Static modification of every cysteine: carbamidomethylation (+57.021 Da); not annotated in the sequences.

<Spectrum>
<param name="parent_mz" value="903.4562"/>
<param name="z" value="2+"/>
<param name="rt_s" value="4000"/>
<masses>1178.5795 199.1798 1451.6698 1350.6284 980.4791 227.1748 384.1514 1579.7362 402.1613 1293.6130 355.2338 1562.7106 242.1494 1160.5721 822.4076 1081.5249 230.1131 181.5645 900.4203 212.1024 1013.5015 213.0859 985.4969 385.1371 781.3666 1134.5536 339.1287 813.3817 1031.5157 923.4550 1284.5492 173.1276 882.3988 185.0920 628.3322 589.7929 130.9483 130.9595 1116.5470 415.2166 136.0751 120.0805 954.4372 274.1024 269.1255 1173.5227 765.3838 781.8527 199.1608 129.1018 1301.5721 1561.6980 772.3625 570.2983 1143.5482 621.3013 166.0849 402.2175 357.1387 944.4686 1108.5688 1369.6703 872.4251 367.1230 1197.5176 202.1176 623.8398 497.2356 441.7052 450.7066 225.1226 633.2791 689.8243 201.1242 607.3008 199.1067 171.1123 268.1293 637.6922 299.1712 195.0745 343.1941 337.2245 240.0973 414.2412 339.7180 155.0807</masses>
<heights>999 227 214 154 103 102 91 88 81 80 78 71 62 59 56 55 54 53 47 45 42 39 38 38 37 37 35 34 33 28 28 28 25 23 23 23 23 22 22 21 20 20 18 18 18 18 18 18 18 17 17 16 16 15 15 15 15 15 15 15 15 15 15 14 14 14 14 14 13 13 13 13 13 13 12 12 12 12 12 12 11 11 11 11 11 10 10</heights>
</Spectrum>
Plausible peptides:
1. IIQTGDPTGTGRGGESIF	99%
Molecular formula: C77H124N22O28
Calculated mass: 1804.8955 Da
Mass error: +1.3 ppm
Intensity explained: 72%
Backbone bonds with an ion: 11 of 17
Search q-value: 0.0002
From protein: Peptidyl-prolyl cis-trans isomerase-like 4 (PPIL4, Q8WUA2)
Organism: Homo sapiens
Order taken from the database: R12-I17
Peak identities: 120.08 imm. F, 166.08 y1, 171.11 int. PT-CO, 173.13 int. SI-CO, 185.09 int. DP-CO, 199.11 int. PT, 199.18 a2, 201.12 int. SI, 202.12 int. QT-CO, 212.10 int. QT-H2O, 213.09 int. DP, 227.17 b2, 230.11 int. QT, 242.15 int. IQ, 274.10 int. TGD, 337.22 b3-H2O, 355.23 b3, 402.16 int. QTGD, 570.30 int. PTGTGR, 589.79 y12++, 628.33 b6, 765.38 y7, 781.37 y16-H2O++, 781.85 y16-NH3++, 822.41 y8, 923.46 y9, 980.48 y10, 1081.52 y11, 1160.57 y12-H2O, 1178.58 y12, 1293.61 y13, 1350.63 y14, 1451.67 y15, 1562.71 y16-NH3, 1579.74 y16

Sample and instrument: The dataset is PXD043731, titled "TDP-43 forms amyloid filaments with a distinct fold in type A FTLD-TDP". The specimen is from Homo sapiens. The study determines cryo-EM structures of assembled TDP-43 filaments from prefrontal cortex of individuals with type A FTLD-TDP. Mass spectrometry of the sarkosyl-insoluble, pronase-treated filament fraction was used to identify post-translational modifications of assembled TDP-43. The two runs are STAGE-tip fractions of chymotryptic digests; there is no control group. The proteins had been digested by chymotrypsin. Instrument: Orbitrap Eclipse (fragmentation by HCD).